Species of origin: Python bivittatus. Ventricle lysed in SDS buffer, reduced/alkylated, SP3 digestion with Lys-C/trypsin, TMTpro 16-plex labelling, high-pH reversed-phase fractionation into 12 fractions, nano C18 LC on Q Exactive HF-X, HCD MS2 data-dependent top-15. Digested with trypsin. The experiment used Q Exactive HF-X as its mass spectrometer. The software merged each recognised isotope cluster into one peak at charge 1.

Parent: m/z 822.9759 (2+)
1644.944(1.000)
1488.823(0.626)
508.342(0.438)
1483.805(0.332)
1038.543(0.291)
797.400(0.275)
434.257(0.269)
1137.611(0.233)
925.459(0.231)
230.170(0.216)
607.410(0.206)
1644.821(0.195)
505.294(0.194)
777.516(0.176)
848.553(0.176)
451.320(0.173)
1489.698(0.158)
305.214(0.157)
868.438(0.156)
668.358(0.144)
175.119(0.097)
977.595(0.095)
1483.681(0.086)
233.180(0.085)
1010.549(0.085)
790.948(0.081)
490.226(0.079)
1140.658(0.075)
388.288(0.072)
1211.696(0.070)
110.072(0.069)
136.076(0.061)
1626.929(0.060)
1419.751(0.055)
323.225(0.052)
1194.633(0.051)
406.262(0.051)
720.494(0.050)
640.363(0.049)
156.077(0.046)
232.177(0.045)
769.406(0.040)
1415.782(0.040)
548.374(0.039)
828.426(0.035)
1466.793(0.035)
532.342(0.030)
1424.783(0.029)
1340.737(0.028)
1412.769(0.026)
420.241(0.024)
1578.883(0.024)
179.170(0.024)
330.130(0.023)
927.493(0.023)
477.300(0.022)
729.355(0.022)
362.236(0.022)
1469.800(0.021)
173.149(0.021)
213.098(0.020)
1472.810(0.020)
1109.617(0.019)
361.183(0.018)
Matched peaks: y1 +K[+304.2071] = 451.320; y2 +G = 508.342; y3 +V = 607.410; y4 +L = 720.494; y5 +G = 777.516; y6 +A = 848.553; y7 +E = 977.595; y8 +Y = 1140.658; y9 +A = 1211.696; b1 +[+304.2071]-E = 434.257; b2 +A = 505.294; b3 +Y = 668.358; b4 +E = 797.400; b5 +A = 868.438; b6 +G = 925.459; b7 +L = 1038.543; b8 +V = 1137.611; b9 +G = 1194.633; a1 = 406.262; a2 = 477.300; a3 = 640.363; a4 = 769.406; a7 = 1010.549; a8 = 1109.617; parent = 1644.944; Y immonium = 136.076; tag ion = 305.214
Top candidate: [+304.2071]-EAYEAGLVGK[+304.2071] - 99%
Modifications: a TMTpro tag on the N-terminus and a TMTpro tag on K10
Elemental formula: C62[13C]14H123N13[15N]4O22
Intensity explained: 62%
Bonds covered: 9 of 9
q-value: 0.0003
Protein: NADH dehydrogenase [ubiquinone] flavoprotein 1, mitochondrial (NDUFV1, A0A9F2WE51)
Protein positions: 178-187
Measured neutral mass: 1643.937 Da
Order not shown by the fragments: none